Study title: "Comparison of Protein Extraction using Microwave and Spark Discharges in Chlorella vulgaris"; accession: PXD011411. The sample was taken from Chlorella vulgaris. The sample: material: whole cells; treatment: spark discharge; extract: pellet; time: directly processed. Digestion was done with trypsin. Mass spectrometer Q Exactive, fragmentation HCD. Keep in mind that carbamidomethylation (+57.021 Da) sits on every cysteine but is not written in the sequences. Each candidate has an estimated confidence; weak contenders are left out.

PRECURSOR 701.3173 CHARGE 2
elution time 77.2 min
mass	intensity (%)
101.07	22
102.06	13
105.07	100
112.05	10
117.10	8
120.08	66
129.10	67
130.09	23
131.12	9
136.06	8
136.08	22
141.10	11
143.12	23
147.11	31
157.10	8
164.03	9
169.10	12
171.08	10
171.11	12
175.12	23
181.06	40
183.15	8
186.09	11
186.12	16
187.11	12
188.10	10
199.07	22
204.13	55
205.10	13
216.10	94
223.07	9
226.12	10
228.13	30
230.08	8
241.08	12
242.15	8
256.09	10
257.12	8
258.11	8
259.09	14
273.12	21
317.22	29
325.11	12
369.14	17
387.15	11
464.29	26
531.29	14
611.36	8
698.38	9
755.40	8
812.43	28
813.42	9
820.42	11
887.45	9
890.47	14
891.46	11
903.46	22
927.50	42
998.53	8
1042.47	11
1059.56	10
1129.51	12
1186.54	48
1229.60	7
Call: SQGSDDGGSFFLGK [0.99]
Modifications: none
Molecular formula: C60H88N16O23
Theoretical neutral mass: 1400.6208 Da
Intensity explained: 53%
Cleavages seen: 10 of 13
Protein's organism: Chlorella vulgaris
Precursor neutral mass: 1400.620 Da
Peak assignments:
  101.07 immonium Q
  120.08 immonium F
  129.10 y1-H2O
  130.09 y1-NH3
  143.12 internal-LG-CO
  147.11 y1
  171.11 internal-LG
  186.09 internal-QG
  186.12 y2-H2O
  187.11 y2-NH3
  188.10 a2
  199.07 b2-NH3
  204.13 y2
  216.10 b2
  230.08 internal-DGG
  256.09 b3-NH3
  273.12 b3
  317.22 y3
  464.29 y4
  611.36 y5
  755.40 y7
  812.43 y8
  1042.47 y10
  1129.51 y11
  1186.54 y12